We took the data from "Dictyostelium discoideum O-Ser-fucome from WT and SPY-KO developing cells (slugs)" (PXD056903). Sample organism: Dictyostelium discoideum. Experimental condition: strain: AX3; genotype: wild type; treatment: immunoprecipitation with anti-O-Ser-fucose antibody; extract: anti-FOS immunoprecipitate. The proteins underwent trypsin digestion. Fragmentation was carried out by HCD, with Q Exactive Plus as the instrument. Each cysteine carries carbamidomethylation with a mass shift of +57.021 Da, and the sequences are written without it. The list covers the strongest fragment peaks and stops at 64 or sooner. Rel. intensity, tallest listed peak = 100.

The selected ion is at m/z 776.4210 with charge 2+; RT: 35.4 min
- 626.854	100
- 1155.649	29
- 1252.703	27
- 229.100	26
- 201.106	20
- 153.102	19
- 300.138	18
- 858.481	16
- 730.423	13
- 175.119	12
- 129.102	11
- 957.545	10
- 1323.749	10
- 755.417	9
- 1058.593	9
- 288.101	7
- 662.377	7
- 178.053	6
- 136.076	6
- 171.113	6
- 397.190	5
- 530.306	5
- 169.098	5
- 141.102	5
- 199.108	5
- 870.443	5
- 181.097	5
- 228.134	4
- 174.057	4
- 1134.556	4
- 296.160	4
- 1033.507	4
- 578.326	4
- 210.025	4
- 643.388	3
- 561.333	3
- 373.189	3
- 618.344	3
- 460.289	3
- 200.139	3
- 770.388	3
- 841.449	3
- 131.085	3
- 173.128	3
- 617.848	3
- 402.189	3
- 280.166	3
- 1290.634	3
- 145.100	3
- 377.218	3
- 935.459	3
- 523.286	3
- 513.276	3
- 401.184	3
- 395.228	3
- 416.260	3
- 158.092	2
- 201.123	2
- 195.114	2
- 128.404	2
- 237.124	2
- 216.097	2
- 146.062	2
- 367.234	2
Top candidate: PMAPPTVQSINQLR [99%]
Molecular formula: C67H114N20O20S | Calculated monoisotopic mass: 1550.8239 Da | Precursor error: +2.3 ppm | Explained intensity: 76% | Bonds covered: 11 of 13 | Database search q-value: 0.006 | Source protein: Pleckstrin domain-containing protein (gxcX, Q86HN1) | Residues: 1034-1047 | Order not fixed by the main ion series: P1-M2, Q12-L13
Peaks accounted for: 175.119 (y(1) +R), 416.260 (y(3) +QL), 530.306 (y(4) +N), 643.388 (y(5) +I), 730.423 (y(6) +S), 858.481 (y(7) +Q), 957.545 (y(8) +V), 1058.593 (y(9) +T), 1155.649 (y(10) +P), 578.326 (y(10)^2), 1252.703 (y(11) +P), 626.854 (y(11)^2), 1323.749 (y(12) +A), 662.377 (y(12)^2), 229.100 (b(2) +PM), 300.138 (b(3) +A), 397.190 (b(4) +P), 158.092 (y(1)-17), 513.276 (y(4)-17), 841.449 (y(7)-17), 617.848 (y(11)-18^2), 618.344 (y(11)-17^2), 201.106 (a(2)), 141.102 (int(AP-28)), 169.098 (int(AP)), 171.113 (int(PT-28)), 173.128 (int(TV-28)), 181.097 (int(PT-18)), 195.114 (int(PP)), 199.108 (int(PT)), 200.139 (int(VQ-28)), 201.123 (int(TV)), 216.097 (int(QS)), 228.134 (int(VQ)), 296.160 (int(PPT)), 395.228 (int(PPTV)), 523.286 (int(PPTVQ))